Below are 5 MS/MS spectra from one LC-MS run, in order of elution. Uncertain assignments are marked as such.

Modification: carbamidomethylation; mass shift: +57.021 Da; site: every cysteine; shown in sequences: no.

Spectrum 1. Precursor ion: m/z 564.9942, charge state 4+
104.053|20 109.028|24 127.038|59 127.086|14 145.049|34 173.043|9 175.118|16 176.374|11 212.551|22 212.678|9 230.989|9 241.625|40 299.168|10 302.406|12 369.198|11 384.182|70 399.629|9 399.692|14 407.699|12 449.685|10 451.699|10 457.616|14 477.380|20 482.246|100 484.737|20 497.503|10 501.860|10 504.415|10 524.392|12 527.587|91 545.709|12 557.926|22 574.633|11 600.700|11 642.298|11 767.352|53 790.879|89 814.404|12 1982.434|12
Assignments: no ion series assigned
Leading candidate: no peptide assigned
Measured neutral mass: 2255.948 Da

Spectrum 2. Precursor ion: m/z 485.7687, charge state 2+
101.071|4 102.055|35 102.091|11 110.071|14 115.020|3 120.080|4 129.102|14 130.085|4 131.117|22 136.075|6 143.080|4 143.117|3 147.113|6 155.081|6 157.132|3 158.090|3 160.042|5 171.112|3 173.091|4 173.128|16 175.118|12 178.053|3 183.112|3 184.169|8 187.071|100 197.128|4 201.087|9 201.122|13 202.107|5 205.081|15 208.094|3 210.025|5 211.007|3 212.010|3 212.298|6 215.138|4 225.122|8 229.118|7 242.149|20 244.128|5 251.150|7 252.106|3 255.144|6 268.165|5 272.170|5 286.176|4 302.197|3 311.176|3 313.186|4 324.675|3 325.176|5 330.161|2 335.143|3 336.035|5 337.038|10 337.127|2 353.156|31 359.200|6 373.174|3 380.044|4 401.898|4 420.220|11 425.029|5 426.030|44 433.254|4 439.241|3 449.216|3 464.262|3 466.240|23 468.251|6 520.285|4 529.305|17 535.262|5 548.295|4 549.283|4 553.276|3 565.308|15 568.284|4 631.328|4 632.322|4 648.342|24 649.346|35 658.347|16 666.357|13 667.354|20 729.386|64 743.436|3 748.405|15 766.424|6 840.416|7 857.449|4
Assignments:
ion	m/z
y1 +R	175.118
y2 +P	272.170
y3 +S	359.200
y5 +GL	529.305
y6 +E	658.347
y7 +A	729.386
y8 +Q	857.449
b2 +LQ	242.149
b3 +A	313.186
y1-NH3	158.090
y2-NH3	255.144
y8-NH3	840.416
y8-H2O²⁺	420.220
b2-NH3	225.122
immonium Q	101.071
immonium E	102.055
Leading candidate: LQAEGLSPR (95%)
Mods: none | Molecular formula: C41H71N13O14 | Bonds covered: 7 of 8 | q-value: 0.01 | Measured neutral mass: 969.523 Da | Residues the ladder does not order: G5-L6

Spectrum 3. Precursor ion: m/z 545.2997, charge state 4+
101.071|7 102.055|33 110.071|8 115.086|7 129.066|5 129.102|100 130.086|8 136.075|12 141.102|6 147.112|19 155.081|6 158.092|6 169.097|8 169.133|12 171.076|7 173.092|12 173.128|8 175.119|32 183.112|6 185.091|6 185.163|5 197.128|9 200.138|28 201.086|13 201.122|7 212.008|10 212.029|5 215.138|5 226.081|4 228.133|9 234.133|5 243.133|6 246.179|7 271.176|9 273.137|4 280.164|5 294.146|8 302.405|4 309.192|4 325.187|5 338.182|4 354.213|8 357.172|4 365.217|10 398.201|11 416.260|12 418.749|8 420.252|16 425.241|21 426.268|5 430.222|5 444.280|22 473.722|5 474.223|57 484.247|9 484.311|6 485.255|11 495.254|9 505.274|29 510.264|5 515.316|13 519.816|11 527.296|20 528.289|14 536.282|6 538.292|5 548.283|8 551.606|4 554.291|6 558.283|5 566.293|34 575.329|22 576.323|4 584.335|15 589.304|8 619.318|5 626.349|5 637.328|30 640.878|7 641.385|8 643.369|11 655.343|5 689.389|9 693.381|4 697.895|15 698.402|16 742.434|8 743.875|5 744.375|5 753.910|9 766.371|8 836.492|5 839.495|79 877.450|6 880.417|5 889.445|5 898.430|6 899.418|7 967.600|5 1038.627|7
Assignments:
ion	m/z
y1 +K	147.112
y2 +V	246.179
y4 +PT	444.280
y5 +A	515.316
y6 +Q	643.369
y7 +V	742.434
y8 +P	839.495
y8²⁺	420.252
y9 +K	967.600
y10 +A	1038.627
y10²⁺	519.816
y11²⁺ +E	584.335
y12²⁺ +L	640.878
y13²⁺ +N	697.895
b7	655.343
b9 +EN	898.430
y1-H2O	129.102
y1-NH3	130.086
y4-H2O	426.268
y6-NH3	626.349
y11-H2O²⁺	575.329
y13-NH3²⁺	689.389
y14-NH3²⁺	753.910
b4-H2O	398.201
b5-H2O	495.254
b6-H2O	566.293
b7-H2O	637.328
b8-H2O	766.371
b9-H2O	880.417
a1	102.055
int(PVQ)	325.187
int(KGPA)	354.213
int(ENL)	357.172
immonium Q	101.071
y12²⁺ M+1	641.385
y13²⁺ M+1	698.402
Leading candidate: ETKGPAAENLEAKPVQAPTVK (99%)
Mods: none | Molecular formula: C95H160N26O32 | Bonds covered: 13 of 20 | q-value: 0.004 | Protein match: Protein piccolo (Pclo, Q9QYX7) | Measured neutral mass: 2177.170 Da | Residues the ladder does not order: E1-A7, P18-T19

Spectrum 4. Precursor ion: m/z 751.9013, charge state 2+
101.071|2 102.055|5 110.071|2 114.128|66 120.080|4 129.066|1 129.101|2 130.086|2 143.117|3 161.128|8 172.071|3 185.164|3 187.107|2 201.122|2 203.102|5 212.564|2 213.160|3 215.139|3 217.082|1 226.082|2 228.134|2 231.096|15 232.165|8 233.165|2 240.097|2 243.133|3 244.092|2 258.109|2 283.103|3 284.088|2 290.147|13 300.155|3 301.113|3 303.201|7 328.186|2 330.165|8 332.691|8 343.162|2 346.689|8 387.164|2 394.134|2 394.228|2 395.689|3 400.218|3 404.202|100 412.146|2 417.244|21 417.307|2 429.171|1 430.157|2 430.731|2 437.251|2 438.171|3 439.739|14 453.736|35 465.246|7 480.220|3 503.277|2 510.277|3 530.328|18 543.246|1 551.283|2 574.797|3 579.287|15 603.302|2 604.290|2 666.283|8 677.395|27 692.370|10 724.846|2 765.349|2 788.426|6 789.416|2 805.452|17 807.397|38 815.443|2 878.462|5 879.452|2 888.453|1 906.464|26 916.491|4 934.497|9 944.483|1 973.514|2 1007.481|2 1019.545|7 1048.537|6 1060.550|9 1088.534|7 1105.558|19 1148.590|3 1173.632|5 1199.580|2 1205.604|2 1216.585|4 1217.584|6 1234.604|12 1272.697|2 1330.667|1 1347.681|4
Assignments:
ion	m/z
y4	503.277
y8	973.514
y9 +S	1060.550
y10 +L	1173.632
y11 +V	1272.697
b2 +TE	231.096
b3 +V	330.165
y1-H2O	129.101
y1-NH3	130.086
y12-H2O²⁺	692.370
a2	203.102
immonium Q	101.071
immonium E	102.055
Leading candidate: TEVLSEDLLQVEK (80%) / something unlisted (20%)
Measured neutral mass: 1501.788 Da

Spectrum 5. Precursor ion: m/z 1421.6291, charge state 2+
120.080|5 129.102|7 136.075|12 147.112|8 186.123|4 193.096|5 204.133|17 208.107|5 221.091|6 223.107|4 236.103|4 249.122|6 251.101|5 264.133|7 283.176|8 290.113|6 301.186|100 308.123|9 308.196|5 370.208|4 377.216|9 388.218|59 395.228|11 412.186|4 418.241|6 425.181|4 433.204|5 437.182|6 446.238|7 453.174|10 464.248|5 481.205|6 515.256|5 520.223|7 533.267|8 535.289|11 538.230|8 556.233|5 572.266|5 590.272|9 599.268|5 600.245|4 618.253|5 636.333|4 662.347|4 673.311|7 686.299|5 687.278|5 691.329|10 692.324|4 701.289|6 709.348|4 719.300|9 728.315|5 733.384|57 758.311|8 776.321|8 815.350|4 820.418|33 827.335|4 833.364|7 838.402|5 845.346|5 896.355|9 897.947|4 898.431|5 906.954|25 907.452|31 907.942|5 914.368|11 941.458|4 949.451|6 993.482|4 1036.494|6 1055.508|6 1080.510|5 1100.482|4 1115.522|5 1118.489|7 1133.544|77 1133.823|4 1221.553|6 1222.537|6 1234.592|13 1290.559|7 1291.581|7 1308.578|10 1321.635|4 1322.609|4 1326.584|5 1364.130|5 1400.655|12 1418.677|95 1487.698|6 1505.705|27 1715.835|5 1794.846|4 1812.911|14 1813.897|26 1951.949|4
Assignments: no ion series assigned
Leading candidate: unidentified
Measured neutral mass: 2841.244 Da

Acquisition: Species in the dataset: Mus musculus and Rattus norvegicus. Recorded for this sample: material: brain plasma membrane-enriched fraction; genotype: TRPC1 knockout; treatment: affinity purification with anti-TRPC1 antibodies (1A+1B); extract: solubilised in ComplexioLyte CL-91. Proteolytic enzyme: trypsin.